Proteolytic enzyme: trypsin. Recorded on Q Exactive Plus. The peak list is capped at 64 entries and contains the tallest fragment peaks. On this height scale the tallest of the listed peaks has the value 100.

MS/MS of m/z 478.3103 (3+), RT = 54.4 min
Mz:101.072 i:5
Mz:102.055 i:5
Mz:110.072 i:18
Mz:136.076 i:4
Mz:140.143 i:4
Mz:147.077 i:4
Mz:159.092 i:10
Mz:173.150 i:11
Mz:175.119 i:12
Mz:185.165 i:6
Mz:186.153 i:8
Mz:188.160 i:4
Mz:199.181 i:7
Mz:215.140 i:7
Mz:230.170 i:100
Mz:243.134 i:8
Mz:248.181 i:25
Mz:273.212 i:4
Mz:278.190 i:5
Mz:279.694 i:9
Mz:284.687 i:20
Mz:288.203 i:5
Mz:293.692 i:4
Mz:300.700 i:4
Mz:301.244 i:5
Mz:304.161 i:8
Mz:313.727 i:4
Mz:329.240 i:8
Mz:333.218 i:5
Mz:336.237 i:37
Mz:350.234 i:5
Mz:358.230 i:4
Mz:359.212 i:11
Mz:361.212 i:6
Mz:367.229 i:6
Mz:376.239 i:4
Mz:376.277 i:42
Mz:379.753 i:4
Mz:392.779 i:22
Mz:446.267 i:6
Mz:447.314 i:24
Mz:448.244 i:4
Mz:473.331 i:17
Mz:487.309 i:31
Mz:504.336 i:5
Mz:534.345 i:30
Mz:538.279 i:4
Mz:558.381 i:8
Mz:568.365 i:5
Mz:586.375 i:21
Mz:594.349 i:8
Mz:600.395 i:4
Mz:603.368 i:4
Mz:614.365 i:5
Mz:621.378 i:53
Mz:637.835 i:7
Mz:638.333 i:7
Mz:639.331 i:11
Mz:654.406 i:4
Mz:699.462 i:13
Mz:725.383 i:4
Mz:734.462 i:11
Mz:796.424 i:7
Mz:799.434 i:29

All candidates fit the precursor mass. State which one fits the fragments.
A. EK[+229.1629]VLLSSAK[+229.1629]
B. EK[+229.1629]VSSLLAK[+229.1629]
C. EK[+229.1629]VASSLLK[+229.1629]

EK[+229.1629]VLLSSAK[+229.1629], listed as A. Count of matched b and y ions: 10 for A, 5 for B and 4 for C.

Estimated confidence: 0.95
Assigned peaks: 376.28 = y1; 447.31 = y2; 534.35 = y3; 621.38 = y4; 734.46 = y5; 487.31 = b2; 586.38 = b3; 293.69 = b3^2+; 699.46 = b4; 350.23 = b4^2+; 603.37 = y4-H2O; 568.37 = b3-H2O; 284.69 = b3-H2O^2+; 102.06 = a1; 558.38 = a3; 230.17 = intact tag